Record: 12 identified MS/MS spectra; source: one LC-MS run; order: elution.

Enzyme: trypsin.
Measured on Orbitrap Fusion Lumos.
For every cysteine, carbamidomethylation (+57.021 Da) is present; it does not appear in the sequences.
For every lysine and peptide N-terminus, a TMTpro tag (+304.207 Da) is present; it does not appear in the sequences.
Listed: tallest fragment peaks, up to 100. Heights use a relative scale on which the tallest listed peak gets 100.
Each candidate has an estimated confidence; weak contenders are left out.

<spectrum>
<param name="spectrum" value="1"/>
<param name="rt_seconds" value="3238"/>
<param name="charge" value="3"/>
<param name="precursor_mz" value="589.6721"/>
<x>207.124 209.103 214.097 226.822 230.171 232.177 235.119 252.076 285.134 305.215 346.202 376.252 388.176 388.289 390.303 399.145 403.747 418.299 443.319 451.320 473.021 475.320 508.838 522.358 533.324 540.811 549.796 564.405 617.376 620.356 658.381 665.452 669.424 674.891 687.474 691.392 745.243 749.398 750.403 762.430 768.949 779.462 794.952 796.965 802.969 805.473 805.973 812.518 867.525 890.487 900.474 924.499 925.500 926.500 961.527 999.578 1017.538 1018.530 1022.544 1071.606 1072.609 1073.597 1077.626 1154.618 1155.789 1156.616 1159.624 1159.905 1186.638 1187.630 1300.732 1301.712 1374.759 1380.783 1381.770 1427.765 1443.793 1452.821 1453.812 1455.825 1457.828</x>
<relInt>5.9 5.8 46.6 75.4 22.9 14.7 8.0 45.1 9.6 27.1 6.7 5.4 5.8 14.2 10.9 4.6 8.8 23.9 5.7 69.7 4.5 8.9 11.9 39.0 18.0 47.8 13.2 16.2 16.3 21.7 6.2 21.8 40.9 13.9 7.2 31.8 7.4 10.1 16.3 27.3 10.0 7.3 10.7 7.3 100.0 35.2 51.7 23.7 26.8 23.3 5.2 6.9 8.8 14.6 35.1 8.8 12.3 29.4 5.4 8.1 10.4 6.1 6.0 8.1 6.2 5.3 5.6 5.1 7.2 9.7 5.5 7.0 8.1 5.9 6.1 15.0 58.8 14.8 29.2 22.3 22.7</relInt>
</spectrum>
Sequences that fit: {"ISDAAQAHFAK": "98%"}
Explained peaks: 305.215 tag ion, 390.303 a1, 403.747 y4++, 418.299 b1, 451.320 y1, 522.358 y2, 549.796 b8++, 620.356 b3, 669.424 y3, 691.392 b4, 762.430 b5, 890.487 b6, 961.527 b7

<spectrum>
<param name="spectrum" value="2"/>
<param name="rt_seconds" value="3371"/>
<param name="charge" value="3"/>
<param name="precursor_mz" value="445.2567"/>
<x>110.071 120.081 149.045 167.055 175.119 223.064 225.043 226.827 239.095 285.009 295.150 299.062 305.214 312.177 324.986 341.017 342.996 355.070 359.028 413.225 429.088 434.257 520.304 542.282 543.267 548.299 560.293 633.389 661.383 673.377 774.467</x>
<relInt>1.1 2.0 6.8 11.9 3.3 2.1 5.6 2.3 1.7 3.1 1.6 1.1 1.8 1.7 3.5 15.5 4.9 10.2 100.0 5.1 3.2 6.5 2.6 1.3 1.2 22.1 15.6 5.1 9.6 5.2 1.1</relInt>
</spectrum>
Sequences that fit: {"ENLLFTHR": "99%"}
Explained peaks: 110.071 imm. H, 120.081 imm. F, 175.119 y1, 295.150 y2-NH3, 305.214 tag ion, 312.177 y2, 413.225 y3, 434.257 b1, 520.304 a2, 542.282 y4-H2O, 543.267 y4-NH3, 548.299 b2, 560.293 y4, 633.389 a3, 661.383 b3, 673.377 y5, 774.467 b4

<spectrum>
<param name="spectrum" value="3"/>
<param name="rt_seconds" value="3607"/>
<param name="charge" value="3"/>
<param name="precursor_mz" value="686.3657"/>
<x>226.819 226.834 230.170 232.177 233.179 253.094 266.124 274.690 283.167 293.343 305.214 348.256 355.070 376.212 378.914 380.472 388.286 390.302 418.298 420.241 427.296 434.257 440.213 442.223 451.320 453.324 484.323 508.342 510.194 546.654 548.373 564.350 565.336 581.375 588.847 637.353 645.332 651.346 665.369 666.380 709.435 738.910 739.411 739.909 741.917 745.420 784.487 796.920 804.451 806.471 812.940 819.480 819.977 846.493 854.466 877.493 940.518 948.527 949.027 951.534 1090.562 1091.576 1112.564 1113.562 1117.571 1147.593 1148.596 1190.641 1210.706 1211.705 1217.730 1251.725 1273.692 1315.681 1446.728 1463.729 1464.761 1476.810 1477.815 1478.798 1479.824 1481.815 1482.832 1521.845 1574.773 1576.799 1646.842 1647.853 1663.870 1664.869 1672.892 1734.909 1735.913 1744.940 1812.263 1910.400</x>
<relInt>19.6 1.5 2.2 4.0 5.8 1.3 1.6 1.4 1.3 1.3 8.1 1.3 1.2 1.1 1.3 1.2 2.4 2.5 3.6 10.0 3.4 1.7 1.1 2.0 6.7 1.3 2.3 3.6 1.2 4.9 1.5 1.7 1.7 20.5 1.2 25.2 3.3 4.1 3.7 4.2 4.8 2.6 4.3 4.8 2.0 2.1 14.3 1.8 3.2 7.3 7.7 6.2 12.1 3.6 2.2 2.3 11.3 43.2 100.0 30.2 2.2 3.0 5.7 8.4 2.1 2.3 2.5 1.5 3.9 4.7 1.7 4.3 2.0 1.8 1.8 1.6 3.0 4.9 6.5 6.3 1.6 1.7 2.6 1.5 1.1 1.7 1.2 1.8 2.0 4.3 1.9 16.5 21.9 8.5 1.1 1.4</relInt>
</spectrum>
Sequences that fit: {"IM[Oxidation]TMAVEDHQPPLVR": "90%"}
Explained peaks: 305.214 tag ion, 390.302 a1, 418.298 b1, 484.323 y4, 564.350 y5-NH3, 565.336 b2, 581.375 y5, 666.380 b3, 709.435 y6, 846.493 y7, 1090.562 y9, 1147.593 b8-CH4SO, 1148.596 b8-CH4SO M+1

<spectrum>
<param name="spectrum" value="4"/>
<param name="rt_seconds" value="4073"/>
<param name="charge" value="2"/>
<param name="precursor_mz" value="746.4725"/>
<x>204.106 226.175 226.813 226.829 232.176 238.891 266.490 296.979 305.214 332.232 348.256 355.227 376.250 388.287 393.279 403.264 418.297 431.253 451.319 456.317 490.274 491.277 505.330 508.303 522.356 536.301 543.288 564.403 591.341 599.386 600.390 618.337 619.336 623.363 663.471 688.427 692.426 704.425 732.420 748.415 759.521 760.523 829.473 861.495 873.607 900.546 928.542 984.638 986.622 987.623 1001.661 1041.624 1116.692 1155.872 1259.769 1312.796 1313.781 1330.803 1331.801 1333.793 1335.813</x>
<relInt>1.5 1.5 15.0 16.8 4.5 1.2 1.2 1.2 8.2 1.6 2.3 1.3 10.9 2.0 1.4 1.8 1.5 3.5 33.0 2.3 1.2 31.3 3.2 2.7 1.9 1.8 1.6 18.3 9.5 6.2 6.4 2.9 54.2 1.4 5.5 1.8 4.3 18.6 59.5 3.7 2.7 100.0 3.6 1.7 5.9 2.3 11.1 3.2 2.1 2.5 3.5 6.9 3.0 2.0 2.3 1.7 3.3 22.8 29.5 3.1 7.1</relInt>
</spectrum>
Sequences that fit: {"ADQIPVLK": "99%"}
Explained peaks: 305.214 tag ion, 348.256 a1, 376.250 b1, 451.319 y1, 491.277 b2, 564.403 y2, 591.341 a3, 619.336 b3, 663.471 y3, 704.425 a4, 732.420 b4, 760.523 y4, 829.473 b5, 873.607 y5, 900.546 a6, 928.542 b6, 984.638 y6-NH3, 1001.661 y6, 1041.624 b7, 1116.692 y7

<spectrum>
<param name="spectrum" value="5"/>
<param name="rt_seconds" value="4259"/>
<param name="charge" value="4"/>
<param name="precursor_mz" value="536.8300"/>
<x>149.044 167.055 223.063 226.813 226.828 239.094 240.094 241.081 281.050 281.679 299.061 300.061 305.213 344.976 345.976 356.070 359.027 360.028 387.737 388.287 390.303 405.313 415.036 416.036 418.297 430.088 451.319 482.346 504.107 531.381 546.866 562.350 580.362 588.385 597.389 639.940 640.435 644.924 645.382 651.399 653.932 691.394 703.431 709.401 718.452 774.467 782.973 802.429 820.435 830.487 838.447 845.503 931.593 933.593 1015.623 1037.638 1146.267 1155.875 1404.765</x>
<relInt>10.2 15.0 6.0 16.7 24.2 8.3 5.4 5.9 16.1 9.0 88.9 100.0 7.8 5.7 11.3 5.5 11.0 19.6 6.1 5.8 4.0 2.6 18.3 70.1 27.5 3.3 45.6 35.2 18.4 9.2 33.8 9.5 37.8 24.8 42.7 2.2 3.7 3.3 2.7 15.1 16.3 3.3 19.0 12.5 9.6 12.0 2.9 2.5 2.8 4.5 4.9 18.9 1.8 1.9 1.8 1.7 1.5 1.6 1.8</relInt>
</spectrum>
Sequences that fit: {"LLKETLEEEK": "99%"}
Explained peaks: 281.679 y2-H2O++, 305.213 tag ion, 390.303 a1, 418.297 b1, 451.319 y1, 482.346 b3++, 531.381 b2, 546.866 b4++, 562.350 y2-H2O, 580.362 y2, 588.385 b5-H2O++, 597.389 b5++, 644.924 b6-H2O++, 653.932 b6++, 691.394 y3-H2O, 709.401 y3, 718.452 b7++, 774.467 b8-NH3++, 782.973 b8++, 820.435 y4-H2O, 838.447 y4

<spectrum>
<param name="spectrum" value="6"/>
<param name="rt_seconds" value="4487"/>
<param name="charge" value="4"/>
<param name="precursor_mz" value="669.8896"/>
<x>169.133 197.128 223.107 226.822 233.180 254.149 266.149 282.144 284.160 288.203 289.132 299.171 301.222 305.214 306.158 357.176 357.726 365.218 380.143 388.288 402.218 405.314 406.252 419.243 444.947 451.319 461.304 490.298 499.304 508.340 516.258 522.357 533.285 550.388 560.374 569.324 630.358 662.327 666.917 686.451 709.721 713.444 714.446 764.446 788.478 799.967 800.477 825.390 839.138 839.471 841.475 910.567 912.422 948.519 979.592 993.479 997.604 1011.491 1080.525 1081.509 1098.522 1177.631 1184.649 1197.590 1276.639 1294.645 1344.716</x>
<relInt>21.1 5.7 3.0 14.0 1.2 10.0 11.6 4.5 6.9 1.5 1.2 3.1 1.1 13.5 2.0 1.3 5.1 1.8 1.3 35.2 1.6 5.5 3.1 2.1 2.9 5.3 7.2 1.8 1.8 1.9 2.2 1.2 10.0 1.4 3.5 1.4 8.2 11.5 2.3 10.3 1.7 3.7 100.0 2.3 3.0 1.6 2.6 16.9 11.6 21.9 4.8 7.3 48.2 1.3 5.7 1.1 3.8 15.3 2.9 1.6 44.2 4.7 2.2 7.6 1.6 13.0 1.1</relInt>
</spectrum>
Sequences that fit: {"AALIDCLAPDRRVEIEVK": "90%"}
Explained peaks: 305.214 tag ion, 444.947 y8+++, 451.319 y1, 550.388 y2, 560.374 b3, 630.358 y13+++, 666.917 y8++, 709.721 b16+++, 764.446 y10-NH3++, 788.478 b5, 799.967 y11-NH3++, 948.519 b6, 1344.716 b10

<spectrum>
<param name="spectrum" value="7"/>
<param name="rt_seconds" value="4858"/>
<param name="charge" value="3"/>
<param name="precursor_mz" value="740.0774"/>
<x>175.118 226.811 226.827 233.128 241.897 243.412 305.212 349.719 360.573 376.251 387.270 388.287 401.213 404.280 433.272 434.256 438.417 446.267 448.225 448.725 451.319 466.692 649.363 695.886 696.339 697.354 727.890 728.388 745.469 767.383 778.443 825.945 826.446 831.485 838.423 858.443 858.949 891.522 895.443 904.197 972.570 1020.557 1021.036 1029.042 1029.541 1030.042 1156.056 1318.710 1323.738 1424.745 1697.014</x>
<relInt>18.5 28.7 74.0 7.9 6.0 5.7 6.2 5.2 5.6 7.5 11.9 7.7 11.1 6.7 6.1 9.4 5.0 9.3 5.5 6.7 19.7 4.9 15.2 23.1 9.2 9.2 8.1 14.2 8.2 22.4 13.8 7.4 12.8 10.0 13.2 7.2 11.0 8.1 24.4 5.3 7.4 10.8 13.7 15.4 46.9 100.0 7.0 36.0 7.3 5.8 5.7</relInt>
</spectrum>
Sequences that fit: {"QTLMLELQEASRLPER": "90%"}
Explained peaks: 175.118 y1, 305.212 tag ion, 401.213 y3, 433.272 b1, 778.443 b4, 891.522 b5, 1020.557 b6

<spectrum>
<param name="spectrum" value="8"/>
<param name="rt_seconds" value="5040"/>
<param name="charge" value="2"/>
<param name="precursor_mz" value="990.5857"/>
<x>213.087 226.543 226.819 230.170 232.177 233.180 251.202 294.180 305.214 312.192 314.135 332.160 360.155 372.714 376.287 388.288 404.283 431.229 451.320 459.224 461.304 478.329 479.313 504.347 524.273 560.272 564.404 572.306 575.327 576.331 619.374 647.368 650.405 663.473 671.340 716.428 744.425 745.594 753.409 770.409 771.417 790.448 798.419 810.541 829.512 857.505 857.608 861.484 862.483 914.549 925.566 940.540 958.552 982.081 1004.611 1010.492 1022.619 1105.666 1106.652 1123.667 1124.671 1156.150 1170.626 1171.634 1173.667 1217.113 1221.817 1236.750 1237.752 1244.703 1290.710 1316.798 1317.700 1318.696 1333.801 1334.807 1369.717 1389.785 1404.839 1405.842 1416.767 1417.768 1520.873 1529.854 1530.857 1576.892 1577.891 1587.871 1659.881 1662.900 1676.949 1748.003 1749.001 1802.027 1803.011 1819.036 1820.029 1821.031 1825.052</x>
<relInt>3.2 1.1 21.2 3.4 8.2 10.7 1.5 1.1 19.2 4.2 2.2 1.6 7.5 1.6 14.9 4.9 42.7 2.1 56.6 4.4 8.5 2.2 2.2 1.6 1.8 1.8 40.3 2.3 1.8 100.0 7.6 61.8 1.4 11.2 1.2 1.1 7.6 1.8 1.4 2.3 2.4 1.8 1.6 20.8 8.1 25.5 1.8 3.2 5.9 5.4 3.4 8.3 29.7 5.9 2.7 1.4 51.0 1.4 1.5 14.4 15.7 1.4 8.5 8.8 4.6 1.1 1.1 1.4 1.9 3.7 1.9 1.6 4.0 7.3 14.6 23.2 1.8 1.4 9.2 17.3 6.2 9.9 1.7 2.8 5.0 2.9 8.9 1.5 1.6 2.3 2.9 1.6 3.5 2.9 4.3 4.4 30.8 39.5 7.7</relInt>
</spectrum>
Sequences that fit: {"VGDAPITPDFVLK": "99%"}
Explained peaks: 213.087 int. PD, 294.180 int. PIT-H2O, 305.214 tag ion, 312.192 int. PIT, 314.135 int. TPD, 360.155 int. PDF, 376.287 a1, 404.283 b1, 451.320 y1, 459.224 int. PDFV, 461.304 b2, 524.273 int. PITPD, 564.404 y2, 572.306 int. PDFVL, 576.331 b3, 619.374 a4, 647.368 b4, 663.473 y3, 671.340 int. PITPDF, 716.428 a5, 744.425 b5, 810.541 y4, 829.512 a6, 857.505 b6, 925.566 y5, 940.540 b7-H2O, 958.552 b7, 982.081 precursor-NH3++, 1004.611 y6-H2O, 1022.619 y6, 1105.666 y7-H2O, 1123.667 y7, 1124.671 y7 M+1, 1170.626 b9, 1171.634 b9 M+1, 1236.750 y8, 1237.752 y8 M+1, 1317.700 b10, 1333.801 y9, 1334.807 y9 M+1, 1404.839 y10, 1416.767 b11, 1417.768 b11 M+1, 1529.854 b12, 1530.857 b12 M+1, 1576.892 y12

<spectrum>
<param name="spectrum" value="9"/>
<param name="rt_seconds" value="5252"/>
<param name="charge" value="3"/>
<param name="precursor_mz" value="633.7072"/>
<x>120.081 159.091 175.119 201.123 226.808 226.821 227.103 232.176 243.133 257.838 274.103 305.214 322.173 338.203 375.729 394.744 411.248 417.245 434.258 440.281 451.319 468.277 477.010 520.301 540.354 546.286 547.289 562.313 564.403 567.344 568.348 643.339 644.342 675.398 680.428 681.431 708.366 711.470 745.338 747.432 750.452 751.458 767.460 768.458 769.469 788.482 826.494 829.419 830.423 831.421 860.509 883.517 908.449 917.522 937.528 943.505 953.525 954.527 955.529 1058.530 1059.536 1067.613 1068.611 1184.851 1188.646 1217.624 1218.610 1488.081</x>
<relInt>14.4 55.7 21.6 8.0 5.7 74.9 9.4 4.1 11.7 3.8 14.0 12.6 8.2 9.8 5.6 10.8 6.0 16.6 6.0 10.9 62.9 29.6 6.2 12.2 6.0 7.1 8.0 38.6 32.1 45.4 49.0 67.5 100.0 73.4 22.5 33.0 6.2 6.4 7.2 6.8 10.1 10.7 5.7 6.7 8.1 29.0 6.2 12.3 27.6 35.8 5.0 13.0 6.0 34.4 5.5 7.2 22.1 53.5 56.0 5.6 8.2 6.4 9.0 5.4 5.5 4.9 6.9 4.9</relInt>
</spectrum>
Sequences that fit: {"EQLLEVGDFLK": "99%"}
Explained peaks: 120.081 imm. F, 305.214 tag ion, 434.258 b1, 451.319 y1, 562.313 b2, 564.403 y2, 675.398 b3, 711.470 y3, 788.482 b4, 826.494 y4, 883.517 y5, 917.522 b5, 1188.646 b8
Another precursor seems to contribute: YVLSADIWPELER, charge 3, m/z 632.35; its peaks: 175.119 y1, 417.245 y3, 546.286 y4, 567.344 b2, 643.339 y5, 680.428 b3, 767.460 b4, 829.419 y6, 953.525 b6

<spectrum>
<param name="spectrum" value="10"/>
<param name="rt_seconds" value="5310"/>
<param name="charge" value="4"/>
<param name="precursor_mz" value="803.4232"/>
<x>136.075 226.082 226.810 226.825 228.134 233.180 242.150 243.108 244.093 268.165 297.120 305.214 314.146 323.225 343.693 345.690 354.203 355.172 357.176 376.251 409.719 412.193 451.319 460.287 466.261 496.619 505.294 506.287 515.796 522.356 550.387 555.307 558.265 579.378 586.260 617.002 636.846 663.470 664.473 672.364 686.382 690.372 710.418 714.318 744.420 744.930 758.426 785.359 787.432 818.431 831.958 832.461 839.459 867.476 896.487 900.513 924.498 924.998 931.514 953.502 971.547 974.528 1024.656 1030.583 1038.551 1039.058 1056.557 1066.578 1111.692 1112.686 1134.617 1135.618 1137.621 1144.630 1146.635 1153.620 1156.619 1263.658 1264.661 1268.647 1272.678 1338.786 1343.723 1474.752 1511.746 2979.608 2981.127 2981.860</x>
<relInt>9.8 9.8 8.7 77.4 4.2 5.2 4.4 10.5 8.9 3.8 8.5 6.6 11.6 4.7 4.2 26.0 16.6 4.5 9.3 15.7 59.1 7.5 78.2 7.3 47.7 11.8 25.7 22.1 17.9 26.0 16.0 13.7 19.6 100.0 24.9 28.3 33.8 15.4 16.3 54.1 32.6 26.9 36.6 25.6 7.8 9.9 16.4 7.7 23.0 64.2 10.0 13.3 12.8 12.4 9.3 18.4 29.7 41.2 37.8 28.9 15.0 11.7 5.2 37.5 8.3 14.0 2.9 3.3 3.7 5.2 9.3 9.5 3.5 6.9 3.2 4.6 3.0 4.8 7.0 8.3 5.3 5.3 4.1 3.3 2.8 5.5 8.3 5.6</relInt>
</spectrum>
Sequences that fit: {"AEGQQLVNQAMGGILQDSINEMGAK": "99%"}
Explained peaks: 228.134 int. GGI, 305.214 tag ion, 314.146 int. GQQ, 357.176 int. LQD, 376.251 b1, 451.319 y1, 505.294 b2, 522.356 y2, 579.378 y3, 672.364 b4-H2O, 690.372 b4, 710.418 y4, 818.431 b5, 839.459 y5, 931.514 b6, 953.502 y6, 1030.583 b7, 1066.578 y7, 1135.618 y8-H2O, 1144.630 b8, 1153.620 y8, 1268.647 y9, 1272.678 b9, 1343.723 b10, 1474.752 b11

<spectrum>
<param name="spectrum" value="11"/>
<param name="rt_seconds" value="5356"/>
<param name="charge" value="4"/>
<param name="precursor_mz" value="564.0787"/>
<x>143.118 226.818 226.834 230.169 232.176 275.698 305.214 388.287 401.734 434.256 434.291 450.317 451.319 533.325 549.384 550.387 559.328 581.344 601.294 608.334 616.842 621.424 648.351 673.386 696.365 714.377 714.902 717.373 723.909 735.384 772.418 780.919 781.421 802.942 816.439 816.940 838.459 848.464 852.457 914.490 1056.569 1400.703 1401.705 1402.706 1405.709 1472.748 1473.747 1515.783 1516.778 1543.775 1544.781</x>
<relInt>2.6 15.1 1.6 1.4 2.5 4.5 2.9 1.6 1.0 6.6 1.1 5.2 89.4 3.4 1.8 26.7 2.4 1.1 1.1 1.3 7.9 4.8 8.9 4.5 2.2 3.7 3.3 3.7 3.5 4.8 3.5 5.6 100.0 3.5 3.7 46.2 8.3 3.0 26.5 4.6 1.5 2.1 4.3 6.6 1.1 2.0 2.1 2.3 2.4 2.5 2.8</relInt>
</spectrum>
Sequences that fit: {"EVDSIIRDLTDAAVK": "99%"}
Explained peaks: 275.698 y2++, 305.214 tag ion, 434.256 b1, 434.291 y1-NH3, 451.319 y1, 533.325 b2, 550.387 y2, 559.328 b7++, 608.334 b8-NH3++, 616.842 b8++, 621.424 y3, 648.351 b3, 673.386 b9++, 714.902 b10-H2O++, 717.373 b4-H2O, 723.909 b10++, 735.384 b4, 772.418 b11-H2O++, 781.421 b11++, 816.940 b12++, 848.464 b5, 852.457 b13++

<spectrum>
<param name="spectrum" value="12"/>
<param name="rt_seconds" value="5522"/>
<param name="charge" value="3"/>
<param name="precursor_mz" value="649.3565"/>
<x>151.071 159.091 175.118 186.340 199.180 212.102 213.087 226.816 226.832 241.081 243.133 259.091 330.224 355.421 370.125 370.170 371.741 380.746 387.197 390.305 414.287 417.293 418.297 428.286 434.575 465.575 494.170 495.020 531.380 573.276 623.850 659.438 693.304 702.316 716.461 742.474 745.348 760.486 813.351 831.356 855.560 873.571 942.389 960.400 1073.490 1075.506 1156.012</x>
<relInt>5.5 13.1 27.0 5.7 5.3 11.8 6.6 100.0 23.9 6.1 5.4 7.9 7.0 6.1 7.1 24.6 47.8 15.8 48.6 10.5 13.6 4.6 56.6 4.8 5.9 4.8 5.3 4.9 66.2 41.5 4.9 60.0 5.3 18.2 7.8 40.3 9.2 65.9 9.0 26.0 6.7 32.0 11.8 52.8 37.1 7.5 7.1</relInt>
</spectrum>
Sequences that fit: {"LLQTLIEEEWPDR": "99%"}
Explained peaks: 159.091 imm. W, 175.118 y1, 213.087 int. PD, 241.081 int. EE-H2O, 243.133 int. IE, 259.091 int. EE, 370.170 y3-NH3, 387.197 y3, 390.305 a1, 418.297 b1, 531.380 b2, 573.276 y4, 659.438 b3, 702.316 y5, 742.474 b4-H2O, 760.486 b4, 813.351 y6-H2O, 831.356 y6, 855.560 b5-H2O, 873.571 b5, 942.389 y7-H2O, 960.400 y7, 1073.490 y8